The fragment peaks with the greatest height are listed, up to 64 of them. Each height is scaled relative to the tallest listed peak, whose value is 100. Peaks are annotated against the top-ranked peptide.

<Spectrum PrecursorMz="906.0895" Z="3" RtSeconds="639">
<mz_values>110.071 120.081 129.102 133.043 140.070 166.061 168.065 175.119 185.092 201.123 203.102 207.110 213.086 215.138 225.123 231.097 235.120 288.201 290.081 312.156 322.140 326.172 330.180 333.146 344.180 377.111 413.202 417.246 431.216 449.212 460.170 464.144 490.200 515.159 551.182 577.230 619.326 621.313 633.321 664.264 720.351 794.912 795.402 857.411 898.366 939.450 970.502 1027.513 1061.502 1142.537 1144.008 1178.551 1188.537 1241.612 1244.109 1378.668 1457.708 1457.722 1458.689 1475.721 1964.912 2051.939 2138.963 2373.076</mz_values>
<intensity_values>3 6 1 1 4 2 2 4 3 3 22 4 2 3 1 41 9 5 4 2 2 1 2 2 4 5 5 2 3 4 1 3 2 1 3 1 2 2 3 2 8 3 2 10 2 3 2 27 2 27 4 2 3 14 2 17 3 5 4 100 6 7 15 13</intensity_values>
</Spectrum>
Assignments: {"y1": 175.119, "y2": 288.201, "y3": 417.246, "y5": 633.321, "y6": 720.351, "y7": 857.411, "y8": 970.502, "y9": 1027.513, "y10": 1142.537, "y11": 1241.612, "y11++": 621.313, "y12": 1378.668, "y13": 1475.721, "y14++": 794.912, "y16++": 939.450, "y17": 1964.912, "y18": 2051.939, "y19": 2138.963, "y21": 2373.076, "b2": 231.097, "b3": 344.180, "b4": 431.216, "y13-H2O": 1457.708, "y13-NH3": 1458.689, "b2-H2O": 213.086, "b3-H2O": 326.172, "b4-H2O": 413.202, "a2": 203.102, "LS internal": 201.123, "PH internal": 235.120, "C(cam)E internal": 290.081, "SFS internal": 322.140, "SC(cam)E internal": 377.111, "PHVD internal": 449.212, "SSC(cam)E internal": 464.144, "imm(H)": 110.071, "imm(F)": 120.081, "imm(C(cam))": 133.043}
Suggested sequence: TELSFSSSC(cam)EIPHVDGLHSSEELR
Confidence: high, 99%
Modified residues: carbamidomethylation on C9
Calculated monoisotopic mass: 2715.2446 Da
Precursor error: +0.8 ppm
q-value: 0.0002
Observed mass: 2715.247 Da
Order not fixed by the main ion series: T1-E2, C9-E10, S20-E21

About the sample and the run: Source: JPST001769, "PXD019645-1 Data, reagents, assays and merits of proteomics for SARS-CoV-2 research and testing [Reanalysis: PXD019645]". Digested with trypsin. The instrument used was Orbitrap Fusion Lumos.